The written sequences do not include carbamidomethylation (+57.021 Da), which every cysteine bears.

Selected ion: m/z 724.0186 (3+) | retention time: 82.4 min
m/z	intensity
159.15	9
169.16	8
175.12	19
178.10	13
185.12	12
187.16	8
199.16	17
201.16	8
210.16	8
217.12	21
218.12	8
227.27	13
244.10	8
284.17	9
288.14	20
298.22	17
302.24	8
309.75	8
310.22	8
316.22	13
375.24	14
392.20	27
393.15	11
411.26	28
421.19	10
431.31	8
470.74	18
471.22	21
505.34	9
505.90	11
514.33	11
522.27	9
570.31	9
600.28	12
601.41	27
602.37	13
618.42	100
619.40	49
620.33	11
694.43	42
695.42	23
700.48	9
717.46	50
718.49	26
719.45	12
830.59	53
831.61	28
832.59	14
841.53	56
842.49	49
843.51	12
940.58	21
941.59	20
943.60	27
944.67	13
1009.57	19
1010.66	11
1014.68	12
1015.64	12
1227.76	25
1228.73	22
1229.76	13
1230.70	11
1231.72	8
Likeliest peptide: HCLPGEFVSEALLVPEGCR
Match confidence: 0.99
Mods: only the fixed ones | Calculated mass: 2169.0347 Da | Intensity explained: 60% | Backbone bonds with an ion: 13 of 18 | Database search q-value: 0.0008 | Observed mass: 2169.034 Da | Specificity: one end was not made by the enzyme | Stretches of unproven order: H1-C2, P4-E6, P15-E16, G17-C18
Peak annotations:
159.15	9	?
169.16	8	?
175.12	19	y1
178.10	13	?
185.12	12	?
187.16	8	?
199.16	17	?
201.16	8	?
210.16	8	?
217.12	21	?
218.12	8	?
227.27	13	?
244.10	8	?
284.17	9	?
288.14	20	?
298.22	17	b2
302.24	8	?
309.75	8	y5++
310.22	8	?
316.22	13	?
375.24	14	y3-NH3
392.20	27	y3
393.15	11	?
411.26	28	b3
421.19	10	?
431.31	8	?
470.74	18	b8++
471.22	21	?
505.34	9	b9-H2O++
505.90	11	?
514.33	11	b9++
522.27	9	?
570.31	9	?
600.28	12	?
601.41	27	?
602.37	13	?
618.42	100	y5
619.40	49	y5 isotope
620.33	11	?
694.43	42	b6
695.42	23	b6 isotope
700.48	9	?
717.46	50	y6
718.49	26	y6 isotope
719.45	12	?
830.59	53	y7
831.61	28	y7 isotope
832.59	14	?
841.53	56	b7
842.49	49	?
843.51	12	?
940.58	21	b8
941.59	20	?
943.60	27	y8
944.67	13	y8 isotope
1009.57	19	b9-H2O
1010.66	11	b9-H2O isotope
1014.68	12	y9
1015.64	12	?
1227.76	25	b11
1228.73	22	b11 isotope
1229.76	13	?
1230.70	11	?
1231.72	8	?

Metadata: Proteins were proteolysed with trypsin. Fragmentation technique: HCD. Low-resolution MS/MS; allow 0.5 m/z on fragment masses.